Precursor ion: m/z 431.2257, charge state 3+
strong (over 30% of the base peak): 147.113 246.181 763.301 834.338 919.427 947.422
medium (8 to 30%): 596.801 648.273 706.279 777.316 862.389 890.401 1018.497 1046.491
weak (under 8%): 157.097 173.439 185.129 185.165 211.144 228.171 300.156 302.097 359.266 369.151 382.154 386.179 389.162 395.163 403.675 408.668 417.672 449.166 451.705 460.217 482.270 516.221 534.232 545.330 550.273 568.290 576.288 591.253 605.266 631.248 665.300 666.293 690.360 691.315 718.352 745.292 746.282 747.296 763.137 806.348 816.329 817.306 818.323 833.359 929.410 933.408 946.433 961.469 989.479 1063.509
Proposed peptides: {"VGGDRFDDAIVK": "99%"}
Mods: none; Chemical formula: C56H90N16O19; Error: -1.2 ppm; Cleavages seen: 7 of 11; Species: Clostridioides difficile; Order not shown by the fragments: G3-D4, R5-D7, D8-A9
Peak assignments: 147.113 = y(1) +K, 246.181 = y(2) +V, 359.266 = y(3) +I, 545.330 = y(5) +DA, 482.270 = y(8)^2 +RFD, 568.290 = y(10)^2 +GD, 596.801 = y(11)^2 +G, 157.097 = b(2) +VG, 933.408 = b(9), 1046.491 = b(10) +I, 228.171 = y(2)-18, 1018.497 = a(10), 300.156 = int. DAI, 302.097 = int. DDA, 386.179 = int. GGDR, 449.166 = int. FDDA, 534.232 = int. DRFD

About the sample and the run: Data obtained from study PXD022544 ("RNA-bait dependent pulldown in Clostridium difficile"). Species sampled: Clostridioides difficile 630. Sample conditions: strain: 630; material: cell lysate; extract: RNA-bait pull-down eluate (streptavidin beads). Digestion enzyme: trypsin. Acquisition details: instrument Orbitrap Fusion, fragmentation HCD.